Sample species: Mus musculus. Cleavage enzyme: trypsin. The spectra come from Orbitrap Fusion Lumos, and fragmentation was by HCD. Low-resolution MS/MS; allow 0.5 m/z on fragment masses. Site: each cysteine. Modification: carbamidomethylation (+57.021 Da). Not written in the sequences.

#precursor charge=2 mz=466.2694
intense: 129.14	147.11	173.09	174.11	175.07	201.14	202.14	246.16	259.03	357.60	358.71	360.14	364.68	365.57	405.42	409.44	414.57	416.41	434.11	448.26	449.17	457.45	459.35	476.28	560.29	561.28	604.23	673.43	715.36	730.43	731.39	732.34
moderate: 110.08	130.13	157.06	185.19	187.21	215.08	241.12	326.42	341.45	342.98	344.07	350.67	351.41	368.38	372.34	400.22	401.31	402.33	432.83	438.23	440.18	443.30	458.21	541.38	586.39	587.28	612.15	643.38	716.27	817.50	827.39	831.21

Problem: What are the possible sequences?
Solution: NSGITVGKR
Probability: 0.99

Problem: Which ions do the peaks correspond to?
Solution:
175.07: y1
360.14: y3
459.35: y4
560.29: y5
673.43: y6
730.43: y7
817.50: y8
409.44: y8++
202.14: b2
259.03: b3
157.06: y1-H2O
241.12: b3-H2O
457.45: p-H2O++
561.28: y5 13C
731.39: y7 13C

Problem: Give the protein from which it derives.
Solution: tRNA wybutosine-synthesizing protein 3 homolog (Tyw3, Q8BSA9), residues 129 to 137.

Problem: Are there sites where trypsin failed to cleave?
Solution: missed=1; after K8.